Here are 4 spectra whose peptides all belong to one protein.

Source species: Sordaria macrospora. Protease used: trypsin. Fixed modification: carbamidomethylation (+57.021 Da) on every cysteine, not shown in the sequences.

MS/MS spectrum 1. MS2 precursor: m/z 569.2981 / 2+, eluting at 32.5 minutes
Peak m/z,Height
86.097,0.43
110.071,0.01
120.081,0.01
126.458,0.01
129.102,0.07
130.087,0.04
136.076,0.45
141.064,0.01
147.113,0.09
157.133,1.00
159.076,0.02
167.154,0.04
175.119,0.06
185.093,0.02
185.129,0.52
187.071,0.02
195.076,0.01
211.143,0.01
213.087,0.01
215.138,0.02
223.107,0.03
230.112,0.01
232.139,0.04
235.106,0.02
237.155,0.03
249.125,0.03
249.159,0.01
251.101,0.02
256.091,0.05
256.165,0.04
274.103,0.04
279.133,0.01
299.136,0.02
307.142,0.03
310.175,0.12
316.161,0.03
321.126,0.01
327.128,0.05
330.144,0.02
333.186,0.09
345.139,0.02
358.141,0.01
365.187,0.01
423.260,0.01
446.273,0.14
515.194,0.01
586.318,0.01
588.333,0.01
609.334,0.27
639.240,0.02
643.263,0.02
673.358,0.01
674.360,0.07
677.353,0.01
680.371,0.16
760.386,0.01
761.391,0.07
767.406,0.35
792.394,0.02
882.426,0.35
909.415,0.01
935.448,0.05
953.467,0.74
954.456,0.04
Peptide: AIADSAYITGR, 99%
Matched peaks: 157.133 a2, 953.467 y9, 185.129 b2, 136.076 immonium Y, 86.097 immonium L/I, 767.406 y7, 882.426 y8, 609.334 y5, 680.371 y6, 446.273 y4, 333.186 y3, 175.119 y1, 935.448 y9-H2O, 256.091 internal ADS-H2O, 274.103 internal ADS, 232.139 y2, 256.165 b3, 316.161 y3-NH3, 215.138 internal IT, 159.076 internal SA, 345.139 internal ADSA, 235.106 internal AY, 187.071 internal AD, 141.064 internal SA-H2O

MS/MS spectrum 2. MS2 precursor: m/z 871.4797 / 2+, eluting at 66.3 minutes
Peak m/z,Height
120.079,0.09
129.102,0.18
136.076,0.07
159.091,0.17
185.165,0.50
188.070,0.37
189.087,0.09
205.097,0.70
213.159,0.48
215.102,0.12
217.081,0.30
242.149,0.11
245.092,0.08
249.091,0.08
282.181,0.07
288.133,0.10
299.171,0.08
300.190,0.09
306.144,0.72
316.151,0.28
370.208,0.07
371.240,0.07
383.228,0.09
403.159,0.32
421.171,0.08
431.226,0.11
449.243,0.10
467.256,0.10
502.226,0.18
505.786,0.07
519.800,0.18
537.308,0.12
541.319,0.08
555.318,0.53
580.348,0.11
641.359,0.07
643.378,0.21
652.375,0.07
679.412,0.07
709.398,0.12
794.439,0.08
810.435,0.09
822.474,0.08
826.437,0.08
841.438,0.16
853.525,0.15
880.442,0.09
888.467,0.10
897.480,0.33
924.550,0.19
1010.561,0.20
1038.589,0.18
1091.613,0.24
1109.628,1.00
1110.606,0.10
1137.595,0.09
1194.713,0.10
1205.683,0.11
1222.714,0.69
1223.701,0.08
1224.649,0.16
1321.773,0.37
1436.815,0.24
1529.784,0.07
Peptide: VLSTGGKPIANAIVDTW, 99%
Matched peaks: 1109.628 b12, 306.144 y2, 205.097 y1, 1222.714 b13, 555.318 b12++, 185.165 a2, 213.159 b2, 1321.773 b14, 403.159 y3-H2O, 217.081 internal DT, 316.151 internal VDT, 1436.815 b15, 1091.613 b12-H2O, 643.378 b7, 924.550 b10, 1038.589 b11, 519.800 b11++, 502.226 y4-H2O, 159.091 immonium W, 215.102 internal VD, 580.348 internal PIANAI, 1205.683 b13-NH3, 288.133 y2-H2O, 1194.713 a13, 383.228 b4-H2O, 189.087 internal ST, 300.190 b3, 299.171 internal IAN, 421.171 y3, 282.181 b3-H2O, 1529.784 y15, 370.208 internal IANA

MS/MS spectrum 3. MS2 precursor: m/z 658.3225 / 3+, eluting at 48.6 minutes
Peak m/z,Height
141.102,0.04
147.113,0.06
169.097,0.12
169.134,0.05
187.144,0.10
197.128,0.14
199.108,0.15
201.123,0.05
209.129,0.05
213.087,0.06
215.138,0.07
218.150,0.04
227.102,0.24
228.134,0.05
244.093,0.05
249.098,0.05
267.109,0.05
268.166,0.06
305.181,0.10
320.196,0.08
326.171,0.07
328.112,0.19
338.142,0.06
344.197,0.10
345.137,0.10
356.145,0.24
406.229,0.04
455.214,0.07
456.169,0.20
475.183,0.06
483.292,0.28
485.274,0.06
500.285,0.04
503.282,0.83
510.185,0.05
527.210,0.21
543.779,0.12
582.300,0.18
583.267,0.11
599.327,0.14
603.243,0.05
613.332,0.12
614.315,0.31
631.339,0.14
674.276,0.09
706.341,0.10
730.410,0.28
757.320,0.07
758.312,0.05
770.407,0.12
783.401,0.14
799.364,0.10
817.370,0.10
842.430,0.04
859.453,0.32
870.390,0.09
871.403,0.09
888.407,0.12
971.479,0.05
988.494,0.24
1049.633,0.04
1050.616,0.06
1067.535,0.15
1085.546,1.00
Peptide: ITFPDDQAPEEVQPTSAK, 99%
Matched peaks: 1085.546 y10, 503.282 y5, 859.453 y8, 614.315 y6-NH3, 730.410 y7, 227.102 internal PE, 988.494 y9, 356.145 internal PEE, 527.210 internal PDDQA, 456.169 internal PDDQ, 328.112 internal PDD, 199.108 internal PT, 1067.535 y10-H2O, 197.128 b2-H2O, 631.339 y6, 169.097 internal AP, 613.332 y6-H2O, 888.407 b8, 583.267 internal PEEVQ, 305.181 y3, 799.364 b7-H2O, 187.144 a2, 817.370 b7, 344.197 b3-H2O, 871.403 y16-NH3++, 870.390 b8-H2O, 455.214 internal PEEV, 215.138 b2, 147.113 y1, 213.087 internal PD, 475.183 internal FPDD, 485.274 y5-H2O, 201.123 y2-NH3, 244.093 internal DQ, 228.134 internal VQ, 141.102 internal AP-CO, 406.229 y4, 842.430 y8-NH3, 218.150 y2

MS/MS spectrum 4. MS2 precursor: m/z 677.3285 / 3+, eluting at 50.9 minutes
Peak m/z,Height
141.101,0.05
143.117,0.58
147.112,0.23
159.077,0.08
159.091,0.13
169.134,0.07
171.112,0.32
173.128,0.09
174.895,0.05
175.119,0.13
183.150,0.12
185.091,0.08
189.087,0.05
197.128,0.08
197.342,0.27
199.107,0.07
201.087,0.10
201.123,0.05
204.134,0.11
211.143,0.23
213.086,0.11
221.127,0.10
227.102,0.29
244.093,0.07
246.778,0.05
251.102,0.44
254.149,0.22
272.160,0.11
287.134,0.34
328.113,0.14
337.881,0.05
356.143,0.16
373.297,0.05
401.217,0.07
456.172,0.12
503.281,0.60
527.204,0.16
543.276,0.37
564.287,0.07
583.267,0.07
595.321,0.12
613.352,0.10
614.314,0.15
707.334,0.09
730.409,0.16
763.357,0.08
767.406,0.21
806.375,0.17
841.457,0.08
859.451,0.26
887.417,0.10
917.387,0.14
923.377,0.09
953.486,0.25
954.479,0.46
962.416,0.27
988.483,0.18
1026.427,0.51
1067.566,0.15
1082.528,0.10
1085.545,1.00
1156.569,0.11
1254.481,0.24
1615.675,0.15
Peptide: GITFPDDQAPEEVQPTSAK, 99%
Matched peaks: 1085.545 y10, 503.281 y5, 143.117 a2, 543.276 y10++, 171.112 b2, 859.451 y8, 147.112 y1, 254.149 b3-H2O, 988.483 y9, 806.375 y15++, 356.143 internal PEE, 730.409 y7, 614.314 y6-NH3, 328.113 internal PDD, 456.172 internal PDDQ, 272.160 b3, 583.267 internal PEEVQ, 401.217 b4-H2O, 201.123 y2-NH3

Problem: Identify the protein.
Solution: Uncharacterized protein (SMACR_00141, A0A8S8ZJ23).

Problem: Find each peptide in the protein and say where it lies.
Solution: GITFPDDQAPEEVQPTSAK (17-35), ITFPDDQAPEEVQPTSAK (18-35), AIADSAYITGR (166-176), VLSTGGKPIANAIVDTW (177-193).

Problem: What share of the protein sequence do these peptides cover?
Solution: The protein has 323 residues and they cover 47 of them (15%).